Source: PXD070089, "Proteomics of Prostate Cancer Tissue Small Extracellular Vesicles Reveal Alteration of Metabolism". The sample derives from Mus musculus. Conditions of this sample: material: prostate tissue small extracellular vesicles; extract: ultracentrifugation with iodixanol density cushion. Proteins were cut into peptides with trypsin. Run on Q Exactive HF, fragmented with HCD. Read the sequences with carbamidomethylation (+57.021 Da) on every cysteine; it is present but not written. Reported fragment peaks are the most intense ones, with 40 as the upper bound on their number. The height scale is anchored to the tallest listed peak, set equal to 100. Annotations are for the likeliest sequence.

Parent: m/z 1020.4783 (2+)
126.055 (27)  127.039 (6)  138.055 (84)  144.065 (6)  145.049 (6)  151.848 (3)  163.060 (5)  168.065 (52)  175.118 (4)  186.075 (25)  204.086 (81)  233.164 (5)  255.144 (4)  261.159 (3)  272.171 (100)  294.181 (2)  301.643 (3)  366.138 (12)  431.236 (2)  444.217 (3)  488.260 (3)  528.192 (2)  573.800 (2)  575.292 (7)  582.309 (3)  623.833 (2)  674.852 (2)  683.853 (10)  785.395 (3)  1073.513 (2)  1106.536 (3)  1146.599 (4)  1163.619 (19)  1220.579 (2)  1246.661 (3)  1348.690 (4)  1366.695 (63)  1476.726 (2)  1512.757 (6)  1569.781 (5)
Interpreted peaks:
294.181: y2
431.236: y3
488.260: y4
575.292: y5
261.159: b2
785.395: y7-NH3
233.164: a2
138.055: HexNAc fragment
144.065: HexNAc fragment
168.065: HexNAc-2H2O
186.075: HexNAc-H2O
204.086: HexNAc
366.138: HexHexNAc
528.192: Hex2HexNAc
582.309: Y0++
683.853: Y1++
1163.619: Y0
1366.695: Y1
1512.757: Y1+Fuc
1569.781: Y2
Likeliest peptide: IFTN[+876.3223]ISGHFK - 90%
Chemical formula: C89H138N16O38
Calculated mass: 2038.9358 Da
Error: +3.1 ppm
Bond coverage: 5 of 9
From protein: Mucin-2 (Fcgbpl1, E9PVG8)
Residues: 649-658
Observed mass: 2038.942 Da